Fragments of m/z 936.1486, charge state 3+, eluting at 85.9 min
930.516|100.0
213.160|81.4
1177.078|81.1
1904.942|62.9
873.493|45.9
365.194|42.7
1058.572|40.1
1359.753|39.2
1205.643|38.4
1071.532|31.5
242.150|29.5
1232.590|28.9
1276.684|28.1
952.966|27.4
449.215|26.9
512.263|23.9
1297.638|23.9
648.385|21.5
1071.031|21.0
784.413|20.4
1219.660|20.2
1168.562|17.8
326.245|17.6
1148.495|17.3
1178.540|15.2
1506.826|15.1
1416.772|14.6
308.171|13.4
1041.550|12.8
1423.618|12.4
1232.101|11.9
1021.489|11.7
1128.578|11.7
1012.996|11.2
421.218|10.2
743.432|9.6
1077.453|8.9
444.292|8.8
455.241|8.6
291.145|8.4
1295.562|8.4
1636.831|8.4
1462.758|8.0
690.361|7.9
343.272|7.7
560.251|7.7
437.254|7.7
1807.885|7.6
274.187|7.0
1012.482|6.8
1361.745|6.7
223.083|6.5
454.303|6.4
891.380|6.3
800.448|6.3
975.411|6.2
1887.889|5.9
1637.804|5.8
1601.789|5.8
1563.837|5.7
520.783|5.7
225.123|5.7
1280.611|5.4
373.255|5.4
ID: VILQPDVHPGNC[Propionamide]WAFQGPQGFAVVR [very likely]
Elemental formula: C129H192N36O33S; Calculated mass: 2805.4173 Da; Explained intensity: 68%; Bond coverage: 18 of 24; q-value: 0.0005; Protein match: SUN domain-containing protein 2 (SUN2, Q9UH99); Residues: 590-614; Precursor neutral mass: 2805.424 Da
Annotation: y9 = 930.516, b2 = 213.160, y21 2+ = 1177.078, y17 = 1904.942, y8 = 873.493, y10 = 1058.572, y11 = 1205.643, b19-NH3 2+ = 1071.532, internal LQ = 242.150, y22-NH3 2+ = 1232.590, y12 = 1276.684, y17 2+ = 952.966, internal PDVH = 449.215, y23 2+ = 1297.638, y6 = 648.385, y19 2+ = 1071.031, y21-NH3 2+ = 1168.562, b3 = 326.245, y10-NH3 = 1041.550, y22-H2O 2+ = 1232.101, y18 2+ = 1021.489, y18-NH3 2+ = 1012.996, y4 = 444.292, y14 = 1636.831, y13 = 1462.758, y8 2+ = 437.254, y16 = 1807.885, y2 = 274.187, b4 = 454.303, y17-NH3 = 1887.889, b14 = 1601.789, y3 = 373.255

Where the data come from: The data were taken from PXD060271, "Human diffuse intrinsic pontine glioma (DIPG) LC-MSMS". The sample analysed here came from Homo sapiens. The sample: material: cells; extract: anti-Flag immunoprecipitation. For digestion, trypsin was used. Recorded with HCD fragmentation (instrument: Q Exactive HF).